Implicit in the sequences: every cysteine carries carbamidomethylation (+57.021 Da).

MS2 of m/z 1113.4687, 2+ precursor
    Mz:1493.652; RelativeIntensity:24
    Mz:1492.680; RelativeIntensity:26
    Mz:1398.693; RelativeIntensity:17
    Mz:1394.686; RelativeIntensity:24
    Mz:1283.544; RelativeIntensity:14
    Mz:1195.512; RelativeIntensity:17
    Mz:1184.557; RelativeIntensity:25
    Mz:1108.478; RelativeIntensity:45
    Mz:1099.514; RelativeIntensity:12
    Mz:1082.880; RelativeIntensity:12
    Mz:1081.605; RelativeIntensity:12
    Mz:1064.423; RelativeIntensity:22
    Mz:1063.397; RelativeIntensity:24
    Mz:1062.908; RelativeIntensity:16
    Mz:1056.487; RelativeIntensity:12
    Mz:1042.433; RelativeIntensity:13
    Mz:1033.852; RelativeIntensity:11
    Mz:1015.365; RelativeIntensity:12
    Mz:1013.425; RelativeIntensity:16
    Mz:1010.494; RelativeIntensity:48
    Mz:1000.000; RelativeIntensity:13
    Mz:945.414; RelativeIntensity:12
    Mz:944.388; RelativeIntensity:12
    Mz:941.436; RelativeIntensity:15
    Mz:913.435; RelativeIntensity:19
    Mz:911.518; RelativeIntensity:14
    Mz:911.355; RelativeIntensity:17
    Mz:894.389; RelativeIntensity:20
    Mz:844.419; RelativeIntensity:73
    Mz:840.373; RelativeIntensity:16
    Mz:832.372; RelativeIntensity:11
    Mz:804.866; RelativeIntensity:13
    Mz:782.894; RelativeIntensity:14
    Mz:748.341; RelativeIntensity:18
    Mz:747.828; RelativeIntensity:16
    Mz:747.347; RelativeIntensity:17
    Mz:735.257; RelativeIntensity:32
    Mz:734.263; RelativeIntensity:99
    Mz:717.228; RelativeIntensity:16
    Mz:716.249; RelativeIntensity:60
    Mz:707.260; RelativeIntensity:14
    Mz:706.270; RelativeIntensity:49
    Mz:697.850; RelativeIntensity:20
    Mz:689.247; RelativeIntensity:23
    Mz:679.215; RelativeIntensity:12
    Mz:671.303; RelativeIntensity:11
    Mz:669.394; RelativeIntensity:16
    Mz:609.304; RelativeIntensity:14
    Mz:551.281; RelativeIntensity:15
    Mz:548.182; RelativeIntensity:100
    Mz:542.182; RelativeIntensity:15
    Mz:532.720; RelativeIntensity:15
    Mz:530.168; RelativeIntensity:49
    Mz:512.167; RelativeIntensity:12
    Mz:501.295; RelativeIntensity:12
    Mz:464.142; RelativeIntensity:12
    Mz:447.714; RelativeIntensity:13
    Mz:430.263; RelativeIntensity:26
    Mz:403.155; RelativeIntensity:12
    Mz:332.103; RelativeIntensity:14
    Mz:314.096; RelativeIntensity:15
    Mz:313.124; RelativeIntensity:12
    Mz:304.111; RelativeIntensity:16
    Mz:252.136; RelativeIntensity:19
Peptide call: DESTDWPLSSPS(+79.97)PMDAPSVK
Probability correct: 99%
Other candidates: none
Elemental formula: C92H141N22O38PS; Precursor error: -0.3 ppm; Intensity explained: 51%; Cleavages seen: 9 of 19; Taxon: Homo sapiens; Neutral mass: 2224.923 Da; Residues the ladder does not order: D1-S3, T4-D5, P7-L8, P11-S12, P13-D15, P17-K20
Assignments: {"430.263": "y4", "501.295": "y5", "844.419": "y8", "1108.478": "y10", "1195.512": "y11", "1492.680": "y14", "332.103": "b3", "548.182": "b5", "734.263": "b6", "944.388": "b8", "913.435": "y9-H3PO4", "1010.494": "y10-H3PO4", "1184.557": "y12-H3PO4", "1394.686": "y14-H3PO4", "697.850": "y14-H3PO4²⁺", "314.096": "b3-H2O", "530.168": "b5-H2O", "716.249": "b6-H2O", "1013.425": "b9-H2O", "304.111": "a3", "679.215": "internal PS(+79.97)PMDA"}

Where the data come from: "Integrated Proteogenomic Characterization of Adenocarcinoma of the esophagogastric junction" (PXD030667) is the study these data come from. Sample species: Homo sapiens. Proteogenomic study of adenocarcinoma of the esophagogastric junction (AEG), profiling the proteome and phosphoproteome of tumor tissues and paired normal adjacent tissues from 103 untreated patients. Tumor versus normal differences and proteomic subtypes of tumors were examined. Proteins were subjected to digestion with trypsin. Instrument | autoflex.